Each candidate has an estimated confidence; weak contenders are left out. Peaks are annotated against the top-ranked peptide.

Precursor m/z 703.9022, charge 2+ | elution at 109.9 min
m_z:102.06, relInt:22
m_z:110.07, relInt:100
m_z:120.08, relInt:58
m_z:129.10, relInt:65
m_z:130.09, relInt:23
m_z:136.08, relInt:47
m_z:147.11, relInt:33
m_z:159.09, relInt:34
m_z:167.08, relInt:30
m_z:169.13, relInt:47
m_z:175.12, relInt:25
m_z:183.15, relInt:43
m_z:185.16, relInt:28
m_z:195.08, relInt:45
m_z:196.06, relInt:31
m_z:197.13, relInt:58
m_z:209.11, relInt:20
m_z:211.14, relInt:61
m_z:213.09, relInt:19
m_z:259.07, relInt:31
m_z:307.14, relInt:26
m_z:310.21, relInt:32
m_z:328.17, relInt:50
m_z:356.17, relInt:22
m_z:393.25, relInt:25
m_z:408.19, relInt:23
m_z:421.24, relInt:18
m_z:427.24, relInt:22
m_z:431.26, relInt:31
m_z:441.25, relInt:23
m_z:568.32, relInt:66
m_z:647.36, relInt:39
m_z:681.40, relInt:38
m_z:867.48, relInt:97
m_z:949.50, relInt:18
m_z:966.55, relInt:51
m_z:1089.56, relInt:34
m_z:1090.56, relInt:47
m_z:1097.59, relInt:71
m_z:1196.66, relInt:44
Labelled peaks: 110.07 Imm-H | 129.10 y1-H2O | 130.09 y1-NH3 | 147.11 y1 | 159.09 Imm-W | 169.13 int. PV-CO | 183.15 a2 | 197.13 int. PV | 211.14 b2 | 310.21 b3 | 328.17 int. PVM | 431.26 y5 | 441.25 b4 | 568.32 y6 | 647.36 y12++ | 681.40 y7 | 867.48 y8 | 966.55 y9 | 1097.59 y10 | 1196.66 y11
Rank 1: LPVMVWIHGGGLK
P(correct): 0.99
Formula: C67H107N17O14S
Share of listed intensity explained: 63%
Organism: Mus musculus
Precursor neutral mass: 1405.790 Da
Order not shown by the fragments: G9-L12

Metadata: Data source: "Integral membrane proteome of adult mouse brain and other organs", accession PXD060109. Taxonomy: Mus musculus. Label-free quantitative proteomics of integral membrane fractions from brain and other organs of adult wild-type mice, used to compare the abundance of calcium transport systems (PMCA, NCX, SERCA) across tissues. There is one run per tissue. Recorded for this sample: genotype: wild type; material: kidney; extract: integral membrane fraction (carbonate-extracted); time: adult. The digest was prepared with trypsin.